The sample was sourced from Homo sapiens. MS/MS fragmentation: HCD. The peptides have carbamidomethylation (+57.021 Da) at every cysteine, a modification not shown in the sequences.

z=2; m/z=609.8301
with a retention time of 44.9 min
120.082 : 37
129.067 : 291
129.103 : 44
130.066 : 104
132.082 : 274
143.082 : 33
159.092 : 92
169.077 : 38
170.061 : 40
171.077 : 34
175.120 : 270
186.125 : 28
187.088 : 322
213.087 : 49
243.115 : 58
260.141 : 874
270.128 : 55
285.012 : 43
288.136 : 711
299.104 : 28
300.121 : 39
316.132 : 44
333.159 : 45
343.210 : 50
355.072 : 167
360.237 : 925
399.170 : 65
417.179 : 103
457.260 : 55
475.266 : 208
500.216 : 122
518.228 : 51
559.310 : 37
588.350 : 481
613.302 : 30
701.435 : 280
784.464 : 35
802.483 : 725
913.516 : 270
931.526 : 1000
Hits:
- TWETILDGKR - firm, 99%
PTMs: none | Mass error: +4.3 ppm | Backbone bonds with an ion: 8 of 9 | Order not shown by the fragments: G8-K9
Ion assignments:
120.082 : 37 "?"
129.067 : 291 "?"
129.103 : 44 "?"
130.066 : 104 "?"
132.082 : 274 "?"
143.082 : 33 "?"
159.092 : 92 "immonium W"
169.077 : 38 "?"
170.061 : 40 "?"
171.077 : 34 "?"
175.120 : 270 "y1"
186.125 : 28 "int. GK"
187.088 : 322 "?"
213.087 : 49 "?"
243.115 : 58 "?"
260.141 : 874 "a2"
270.128 : 55 "b2-H2O"
285.012 : 43 "?"
288.136 : 711 "b2"
299.104 : 28 "?"
300.121 : 39 "?"
316.132 : 44 "int. WE"
333.159 : 45 "?"
343.210 : 50 "y3-NH3"
355.072 : 167 "?"
360.237 : 925 "y3"
399.170 : 65 "b3-H2O"
417.179 : 103 "b3"
457.260 : 55 "?"
475.266 : 208 "y4"
500.216 : 122 "b4-H2O"
518.228 : 51 "b4"
559.310 : 37 "y9++"
588.350 : 481 "y5"
613.302 : 30 "b5-H2O"
701.435 : 280 "y6"
784.464 : 35 "?"
802.483 : 725 "y7"
913.516 : 270 "y8-H2O"
931.526 : 1000 "y8"